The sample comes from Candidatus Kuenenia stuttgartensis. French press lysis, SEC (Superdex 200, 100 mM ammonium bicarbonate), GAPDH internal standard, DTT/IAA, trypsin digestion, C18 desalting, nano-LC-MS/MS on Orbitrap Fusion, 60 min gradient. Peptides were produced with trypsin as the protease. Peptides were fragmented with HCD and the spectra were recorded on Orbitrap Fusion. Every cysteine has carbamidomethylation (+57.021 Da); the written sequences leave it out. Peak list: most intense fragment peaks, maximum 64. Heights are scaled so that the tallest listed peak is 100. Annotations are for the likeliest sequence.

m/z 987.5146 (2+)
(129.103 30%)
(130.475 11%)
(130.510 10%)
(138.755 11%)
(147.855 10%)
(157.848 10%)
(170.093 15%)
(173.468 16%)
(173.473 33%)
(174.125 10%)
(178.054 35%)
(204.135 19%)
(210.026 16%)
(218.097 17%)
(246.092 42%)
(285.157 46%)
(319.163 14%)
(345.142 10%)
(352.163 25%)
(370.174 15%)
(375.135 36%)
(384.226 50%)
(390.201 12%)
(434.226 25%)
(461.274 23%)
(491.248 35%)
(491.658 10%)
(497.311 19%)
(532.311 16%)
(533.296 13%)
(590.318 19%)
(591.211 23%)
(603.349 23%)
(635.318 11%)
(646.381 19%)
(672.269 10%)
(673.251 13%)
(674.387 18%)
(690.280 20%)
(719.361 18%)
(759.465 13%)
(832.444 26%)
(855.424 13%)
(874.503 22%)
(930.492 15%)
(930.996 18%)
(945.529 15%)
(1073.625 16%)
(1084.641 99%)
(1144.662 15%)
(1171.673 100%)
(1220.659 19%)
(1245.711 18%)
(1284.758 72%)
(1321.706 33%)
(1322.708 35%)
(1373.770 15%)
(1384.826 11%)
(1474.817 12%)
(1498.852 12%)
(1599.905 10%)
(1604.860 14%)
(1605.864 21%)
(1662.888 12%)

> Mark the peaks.
y4 461.274
y5 +A 532.311
y6 +A 603.349
y7 +A 674.387
y9 +SL 874.503
y11 +PI 1084.641
y12 +S 1171.673
y13 +L 1284.758
y15 +DV 1498.852
y16 +T 1599.905
y18^2 +ME 930.492
b2 +NM 246.092
b3 +E 375.135
b5 +TD 591.211
b6 +V 690.280
y1-H2O 129.103
b6-H2O 672.269
b6-NH3 673.251
a2 218.097
y18^2 iso1 930.996

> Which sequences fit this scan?
NMETDVLSPISLAAASQVK
Conf.: 99%

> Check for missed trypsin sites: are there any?
None were missed.